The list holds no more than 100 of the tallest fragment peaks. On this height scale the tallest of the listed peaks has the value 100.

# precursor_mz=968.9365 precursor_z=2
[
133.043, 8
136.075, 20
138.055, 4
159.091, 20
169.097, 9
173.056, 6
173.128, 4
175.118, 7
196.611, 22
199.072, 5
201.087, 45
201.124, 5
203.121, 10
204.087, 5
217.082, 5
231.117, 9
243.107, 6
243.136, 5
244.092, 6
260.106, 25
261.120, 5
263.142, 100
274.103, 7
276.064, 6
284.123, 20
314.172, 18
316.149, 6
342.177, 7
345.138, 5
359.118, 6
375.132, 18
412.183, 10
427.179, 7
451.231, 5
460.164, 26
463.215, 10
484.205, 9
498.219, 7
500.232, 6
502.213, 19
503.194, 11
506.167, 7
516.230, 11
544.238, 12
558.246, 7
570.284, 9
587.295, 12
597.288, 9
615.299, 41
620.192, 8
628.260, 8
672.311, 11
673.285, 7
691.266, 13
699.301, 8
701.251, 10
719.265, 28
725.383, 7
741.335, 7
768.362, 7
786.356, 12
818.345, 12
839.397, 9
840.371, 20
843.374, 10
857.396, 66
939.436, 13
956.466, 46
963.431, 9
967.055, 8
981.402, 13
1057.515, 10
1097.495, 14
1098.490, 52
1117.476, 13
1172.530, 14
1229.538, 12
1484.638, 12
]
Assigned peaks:
263.142  y2
981.402  y9
201.087  b2
314.172  b3
516.230  b5
615.299  b6
672.311  b7
786.356  b8
857.396  b9
956.466  b10
1057.515  b11
1172.530  b12
498.219  b5-18
597.288  b6-18
839.397  b9-18
840.371  b9-17
939.436  b10-17
173.056  int(DG)
173.128  int(IS-28)
199.072  int(TD-18)
201.124  int(IS)
203.121  int(VM-28)
217.082  int(TD)
231.117  int(VM)
243.107  int(GNA)
243.136  int(EI)
244.092  int(DGA)
260.106  int(C(cam)V)
274.103  int(TDG)
276.064  int(DC(cam))
316.149  int(ISD)
342.177  int(VGNA)
345.138  int(TDGA)
359.118  int(DGAD)
375.132  int(DC(cam)V)
133.043  immonium C(cam)
Match: AEISDVGNAVTDGADC(cam)VML
Probability correct: 0.99
Modifications: carbamidomethylation on C16
Calculated monoisotopic mass: 1935.8554 Da
Precursor mass error: +1.6 ppm
Explained intensity: 54%
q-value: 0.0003

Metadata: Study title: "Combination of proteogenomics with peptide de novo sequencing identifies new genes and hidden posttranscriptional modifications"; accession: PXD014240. The biological source of the sample is Sordaria macrospora. Recorded for this sample: strain: R19027 (wild type); genotype: wild type; genome: PRJNA391581; material: mycelium; time: 7 days; medium: BMM liquid medium; method: trypsin digestion, pH 8. Proteolysis: trypsin.